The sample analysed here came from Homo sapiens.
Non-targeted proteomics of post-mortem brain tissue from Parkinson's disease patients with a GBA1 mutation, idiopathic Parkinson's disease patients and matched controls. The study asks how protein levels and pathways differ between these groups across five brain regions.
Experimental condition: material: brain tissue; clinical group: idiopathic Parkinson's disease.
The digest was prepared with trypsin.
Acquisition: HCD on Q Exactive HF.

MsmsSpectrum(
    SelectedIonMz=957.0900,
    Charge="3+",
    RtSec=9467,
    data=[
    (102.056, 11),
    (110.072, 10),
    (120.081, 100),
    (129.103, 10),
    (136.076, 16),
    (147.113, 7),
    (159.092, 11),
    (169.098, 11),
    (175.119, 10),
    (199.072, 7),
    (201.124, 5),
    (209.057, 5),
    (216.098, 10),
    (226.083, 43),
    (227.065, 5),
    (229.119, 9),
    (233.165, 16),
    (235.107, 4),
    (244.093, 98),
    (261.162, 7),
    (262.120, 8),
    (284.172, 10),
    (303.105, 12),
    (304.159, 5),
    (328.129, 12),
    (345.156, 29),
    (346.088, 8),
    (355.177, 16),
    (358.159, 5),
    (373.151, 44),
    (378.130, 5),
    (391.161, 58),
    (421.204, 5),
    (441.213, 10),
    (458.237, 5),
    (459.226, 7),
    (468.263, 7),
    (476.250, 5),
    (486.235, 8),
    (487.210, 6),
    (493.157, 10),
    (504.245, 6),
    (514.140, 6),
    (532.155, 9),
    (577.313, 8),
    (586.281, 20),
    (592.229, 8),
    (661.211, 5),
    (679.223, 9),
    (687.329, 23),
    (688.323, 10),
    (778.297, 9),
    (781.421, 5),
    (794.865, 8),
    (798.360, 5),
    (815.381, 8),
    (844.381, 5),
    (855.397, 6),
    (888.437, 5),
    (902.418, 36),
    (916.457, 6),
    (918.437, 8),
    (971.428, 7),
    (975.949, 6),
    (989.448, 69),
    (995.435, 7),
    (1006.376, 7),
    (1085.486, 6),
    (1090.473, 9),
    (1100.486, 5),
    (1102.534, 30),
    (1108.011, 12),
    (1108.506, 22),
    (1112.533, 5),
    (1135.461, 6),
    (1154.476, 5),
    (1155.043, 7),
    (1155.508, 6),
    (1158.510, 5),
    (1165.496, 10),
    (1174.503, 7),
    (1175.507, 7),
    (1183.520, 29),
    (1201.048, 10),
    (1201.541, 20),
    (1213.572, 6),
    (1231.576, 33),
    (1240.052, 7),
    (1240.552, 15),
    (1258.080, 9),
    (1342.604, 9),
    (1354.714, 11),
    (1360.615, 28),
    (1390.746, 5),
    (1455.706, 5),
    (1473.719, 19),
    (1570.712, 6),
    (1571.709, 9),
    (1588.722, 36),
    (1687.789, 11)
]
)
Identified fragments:
147.113  y1
284.172  y2
586.281  y6
687.329  y7
815.381  y8
902.418  y9
989.448  y10
1102.534  y11
1231.576  y12
1360.615  y13
1473.719  y14
1588.722  y15
794.865  y15²⁺
1687.789  y16
1090.473  y20²⁺
1183.520  y22²⁺
1240.052  y23²⁺
244.093  b2
391.161  b3
504.245  b4
129.103  y1-H2O
798.360  y8-NH3
971.428  y10-H2O
1213.572  y12-H2O
1342.604  y13-H2O
1455.706  y14-H2O
1570.712  y15-H2O
1571.709  y15-NH3
1174.503  y22-H2O²⁺
226.083  b2-H2O
227.065  b2-NH3
373.151  b3-H2O
486.235  b4-H2O
102.056  a1
216.098  a2
476.250  a4
201.124  internal LS
229.119  internal DL
233.165  internal FL-CO
261.162  internal FL
262.120  internal NF
346.088  internal DDD
358.159  internal DLE
378.130  internal DDF
493.157  internal DDDF
110.072  Imm-H
120.081  Imm-F
1240.552  y23²⁺ isotope
Call: ENFLGEDDDFVDLEELSSQTGGGMHK
ID confidence: high
Modifications: none
Elemental formula: C121H181N31O48S
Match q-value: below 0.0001
Taxon: Homo sapiens